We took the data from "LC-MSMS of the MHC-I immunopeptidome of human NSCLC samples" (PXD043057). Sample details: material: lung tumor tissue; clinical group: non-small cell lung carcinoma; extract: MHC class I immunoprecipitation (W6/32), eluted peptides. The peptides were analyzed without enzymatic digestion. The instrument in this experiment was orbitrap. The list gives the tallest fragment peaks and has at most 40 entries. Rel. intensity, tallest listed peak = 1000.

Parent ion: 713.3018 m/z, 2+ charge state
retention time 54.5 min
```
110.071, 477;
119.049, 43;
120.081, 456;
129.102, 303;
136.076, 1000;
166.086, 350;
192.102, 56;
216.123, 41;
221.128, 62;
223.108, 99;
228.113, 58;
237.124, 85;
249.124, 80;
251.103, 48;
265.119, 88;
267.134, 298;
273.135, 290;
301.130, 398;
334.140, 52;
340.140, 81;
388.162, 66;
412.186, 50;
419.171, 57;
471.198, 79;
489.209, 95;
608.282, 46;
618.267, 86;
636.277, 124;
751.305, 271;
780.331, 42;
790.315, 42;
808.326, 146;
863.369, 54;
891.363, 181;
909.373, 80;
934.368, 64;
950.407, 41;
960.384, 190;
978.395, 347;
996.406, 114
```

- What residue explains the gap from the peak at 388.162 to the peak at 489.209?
  The spacing of 101.047 matches threonine (T), whose residue mass is 101.048.

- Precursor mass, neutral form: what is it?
  The m/z less the proton mass (1.00728), all multiplied by 2, is 1424.589 Da.

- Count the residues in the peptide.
  Its length is 12 residues.

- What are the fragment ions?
  110.07 (Imm-H) | 120.08 (Imm-F) | 136.08 (Imm-Y) | 166.09 (y1) | 223.11 (internal YS-CO) | 237.12 (internal YT-CO) | 249.12 (y2-H2O) | 251.10 (internal YS) | 265.12 (internal YT) | 267.13 (y2) | 273.14 (a2) | 301.13 (b2) | 388.16 (b3) | 412.19 (y3-H2O) | 471.20 (b4-H2O) | 489.21 (b4) | 608.28 (a5) | 636.28 (b5) | 751.31 (b6) | 780.33 (a7) | 808.33 (b7) | 891.36 (b8-H2O) | 909.37 (b8) | 978.40 (b9-H2O) | 996.41 (b9)

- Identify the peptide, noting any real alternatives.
  HYSTFDGTSYTF
Confidence: 99%